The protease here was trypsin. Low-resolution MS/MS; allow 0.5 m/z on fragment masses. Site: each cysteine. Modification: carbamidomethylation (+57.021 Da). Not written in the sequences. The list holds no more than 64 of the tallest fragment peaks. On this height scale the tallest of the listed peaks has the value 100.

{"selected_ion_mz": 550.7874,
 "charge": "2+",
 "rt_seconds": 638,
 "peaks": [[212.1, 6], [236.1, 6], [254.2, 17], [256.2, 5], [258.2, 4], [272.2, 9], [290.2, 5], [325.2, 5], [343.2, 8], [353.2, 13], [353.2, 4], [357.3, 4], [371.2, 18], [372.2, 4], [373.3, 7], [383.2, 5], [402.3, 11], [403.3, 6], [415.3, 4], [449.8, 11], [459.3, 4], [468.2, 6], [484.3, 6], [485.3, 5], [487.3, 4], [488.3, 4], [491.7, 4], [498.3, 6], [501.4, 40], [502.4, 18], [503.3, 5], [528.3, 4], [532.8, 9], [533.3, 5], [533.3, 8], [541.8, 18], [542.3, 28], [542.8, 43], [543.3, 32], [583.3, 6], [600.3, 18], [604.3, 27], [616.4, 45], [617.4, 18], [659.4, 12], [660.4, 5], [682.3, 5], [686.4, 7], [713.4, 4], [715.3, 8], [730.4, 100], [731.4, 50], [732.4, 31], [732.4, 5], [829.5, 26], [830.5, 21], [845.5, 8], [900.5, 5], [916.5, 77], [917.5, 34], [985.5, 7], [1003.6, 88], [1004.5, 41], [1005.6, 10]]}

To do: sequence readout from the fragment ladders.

The neutral mass calculated from the precursor m/z 550.7874 and charge 2+ is 1099.560 Da.

With water plus a proton (19.018) as the starting point, the y ladder from the C-terminus reads:
y? 402.3: +383.3 = an unassigned stretch
y? 501.4: +99.1 = V
y? 616.4: +115.0 = D
y? 730.4: +114.0 = N
y? 829.5: +99.1 = V
y? 916.5: +87.0 = S
y? 1003.6: +87.1 = S
MH+ exceeds the last y ion by 97.0, corresponding to P

b series, reading in from the N-terminus, initial value a proton (1.007):
b? 272.2: +271.2 = a gap that fits D + R (order open)
b? 371.2: +99.0 = V
b? 485.3: +114.1 = N
b? 600.3: +115.0 = D

Sequence with mass gaps: PSSVNDV{383.3}.

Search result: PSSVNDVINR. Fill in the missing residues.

383.3 Da is INR, whose residues add up to 383.228.
Whole peptide: calculated 1099.562 Da, measured 1099.560.

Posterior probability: 99%
Marked peaks:
mz,ion
730.4,y6
1003.6,y9
916.5,y8
731.4,y6 iso1
616.4,y5
1004.5,y9 iso1
501.4,y4
917.5,y8 iso1
829.5,y7
502.4,y4 iso1
371.2,b4
541.8,p-H2O++
600.3,b6
617.4,y5 iso1
254.2,b3-H2O
353.2,b4-H2O
449.8,y8-H2O++
402.3,y3
272.2,b3
343.2,a4
985.5,y9-H2O
468.2,b5-NH3
583.3,b6-NH3
484.3,y4-NH3
485.3,b5
682.3,b7-NH3
415.3,y7++
372.2,b4 iso1
713.4,y6-NH3